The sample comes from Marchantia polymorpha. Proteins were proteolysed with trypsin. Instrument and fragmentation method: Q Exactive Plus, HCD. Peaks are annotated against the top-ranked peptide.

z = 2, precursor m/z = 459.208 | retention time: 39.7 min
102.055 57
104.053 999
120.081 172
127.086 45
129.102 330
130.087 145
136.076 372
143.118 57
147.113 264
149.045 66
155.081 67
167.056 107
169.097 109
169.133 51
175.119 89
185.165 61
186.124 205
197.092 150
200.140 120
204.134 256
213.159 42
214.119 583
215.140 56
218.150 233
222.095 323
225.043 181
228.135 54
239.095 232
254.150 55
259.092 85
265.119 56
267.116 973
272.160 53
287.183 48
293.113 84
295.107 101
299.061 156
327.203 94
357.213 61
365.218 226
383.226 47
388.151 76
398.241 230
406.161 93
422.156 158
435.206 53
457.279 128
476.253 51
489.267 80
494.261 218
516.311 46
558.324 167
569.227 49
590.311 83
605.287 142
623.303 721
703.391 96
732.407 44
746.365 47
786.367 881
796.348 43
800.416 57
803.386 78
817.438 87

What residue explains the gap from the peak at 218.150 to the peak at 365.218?
The spacing of 147.068 matches phenylalanine (F), whose residue mass is 147.068.

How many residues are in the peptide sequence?
It contains 7 residues.

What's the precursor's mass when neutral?
With 1.00728 as the proton mass, (m/z − 1.00728) × 2 = 916.401 Da.

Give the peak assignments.
y1 +K (147.11), y2 +A (218.15), y3 +F (365.22), y4 +E (494.26), y5 +E (623.30), y6 +Y (786.37), y1-H2O (129.10), y1-NH3 (130.09), y2-H2O (200.14), y4-H2O (476.25), y5-H2O (605.29), a2 (267.12), int. EE (259.09), int. YE-CO (265.12), int. YE (293.11), int. EEF-H2O (388.15), int. EEF (406.16), int. YEE (422.16), int. YEEF (569.23), E immonium (102.06), M immonium (104.05), F immonium (120.08), Y immonium (136.08)

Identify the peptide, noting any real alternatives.
MYEEFAK (99%)

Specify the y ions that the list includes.
y1, y2, y3, y4, y5 and y6.

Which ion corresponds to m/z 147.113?
m/z 147.113 is labelled y1, which refers to the last residue (K), charge 1+.

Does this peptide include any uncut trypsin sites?
It has none.

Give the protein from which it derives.
Carboxypeptidase (Mp_7g07030, A0AAF6BWY5), residues 174 to 180 (other genes whose proteins hold it: 1).